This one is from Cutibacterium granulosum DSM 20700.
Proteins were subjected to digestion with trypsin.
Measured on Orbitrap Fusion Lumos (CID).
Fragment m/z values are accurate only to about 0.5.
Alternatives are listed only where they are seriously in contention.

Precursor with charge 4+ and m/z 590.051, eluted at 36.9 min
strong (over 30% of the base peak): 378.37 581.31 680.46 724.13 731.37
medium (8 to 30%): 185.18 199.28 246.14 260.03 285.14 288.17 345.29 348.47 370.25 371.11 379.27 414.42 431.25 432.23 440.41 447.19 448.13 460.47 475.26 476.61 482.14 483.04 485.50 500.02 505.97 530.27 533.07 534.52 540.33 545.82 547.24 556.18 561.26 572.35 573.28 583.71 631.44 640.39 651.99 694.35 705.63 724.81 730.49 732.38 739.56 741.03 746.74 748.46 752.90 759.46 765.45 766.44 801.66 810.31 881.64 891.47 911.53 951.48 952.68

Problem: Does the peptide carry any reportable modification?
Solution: No, none.

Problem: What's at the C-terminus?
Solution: Arginine, R.

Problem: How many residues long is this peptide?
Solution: Number of residues: 22.

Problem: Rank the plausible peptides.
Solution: KLVVEAVTASGEMDGDPRPTER
Assignment confidence: confident, 99%
Alternative assignments: n/a

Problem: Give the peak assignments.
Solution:
y6++: 378.37
y12++: 680.46
y13++: 724.13
y14++: 759.46
b4: 440.41
b5++: 285.14
b7: 739.56
b7++: 370.25
b9: 911.53
b10++: 500.02
b6 or y5-H2O: 640.39
y11++ or b19+++: 651.99

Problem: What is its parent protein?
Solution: Valine--tRNA ligase (valS, A0A9X5LTV8), residues 363 to 384.

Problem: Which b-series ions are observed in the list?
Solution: b4, b5, b7, b9 and b10.

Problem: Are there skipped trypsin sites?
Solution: Missed sites: 1, after K1.